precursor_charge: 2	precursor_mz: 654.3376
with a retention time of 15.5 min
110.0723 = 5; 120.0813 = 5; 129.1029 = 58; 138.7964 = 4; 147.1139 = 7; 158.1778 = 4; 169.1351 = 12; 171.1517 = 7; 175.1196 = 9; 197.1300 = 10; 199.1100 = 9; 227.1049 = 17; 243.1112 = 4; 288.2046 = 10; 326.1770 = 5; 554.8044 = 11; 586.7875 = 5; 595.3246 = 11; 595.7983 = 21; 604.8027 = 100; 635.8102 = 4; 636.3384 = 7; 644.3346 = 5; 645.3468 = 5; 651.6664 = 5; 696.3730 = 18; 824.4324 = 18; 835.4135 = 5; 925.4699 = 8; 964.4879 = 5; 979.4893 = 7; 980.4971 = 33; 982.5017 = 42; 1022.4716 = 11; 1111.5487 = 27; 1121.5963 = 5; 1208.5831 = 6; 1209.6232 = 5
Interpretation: VPEGTQTSSVFR
Estimated confidence: very high, 99%
Competing matches: nothing close
Modifications: none
Elemental formula: C56H90N16O20
Theoretical neutral mass: 1306.6517 Da
Cleavages seen: 7 of 11
Order not fixed by the main ion series: G4-T5, S8-F11
Fragment matches: 175.1196 is y1, 595.3246 is y5, 696.3730 is y6, 824.4324 is y7, 982.5017 is y9, 1111.5487 is y10, 604.8027 is y11^2, 197.1300 is b2, 326.1770 is b3, 964.4879 is y9-H2O, 595.7983 is y11-H2O^2, 169.1351 is a2, 199.1100 is int. PE-CO, 227.1049 is int. PE, 120.0813 is imm(F)

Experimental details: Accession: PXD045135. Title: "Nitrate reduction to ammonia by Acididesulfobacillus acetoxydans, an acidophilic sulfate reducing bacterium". Sampled organism(s): Acididesulfobacillus acetoxydans. Enzyme: trypsin. Instrument: Orbitrap Exploris 480 (fragmentation by HCD).